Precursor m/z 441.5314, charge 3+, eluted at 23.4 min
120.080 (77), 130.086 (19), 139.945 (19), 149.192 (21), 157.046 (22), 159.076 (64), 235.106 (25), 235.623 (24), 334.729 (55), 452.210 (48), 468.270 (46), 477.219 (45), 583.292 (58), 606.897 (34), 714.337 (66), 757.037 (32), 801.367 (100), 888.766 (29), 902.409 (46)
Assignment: DAFSTSMDGHVR
ID confidence: 90%
Other possibilities: none in contention
PTMs: none
Elemental formula: C54H83N17O20S
Monoisotopic mass: 1321.5721 Da
Share of listed intensity explained: 58%
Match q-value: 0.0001
From protein: Zinc-type alcohol dehydrogenase-like protein (FEAC_15920, A0A0D8FTQ5)
Stretches of unproven order: D1-S4, G9-R12
Matched peaks:
Imm-F: 120.080
a(2): 159.076
int FS: 235.106
y(4): 468.270
y(5): 583.292
y(6): 714.337
y(7): 801.367
y(8): 902.409

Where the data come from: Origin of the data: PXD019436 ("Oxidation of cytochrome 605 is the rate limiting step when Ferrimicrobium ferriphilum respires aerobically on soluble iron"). The analysed material came from Ferrimicrobium acidiphilum DSM 19497. Conditions of this sample: strain: DSM 19497; material: cells. The digestion used trypsin. Instrument = Orbitrap Fusion; fragmentation = HCD.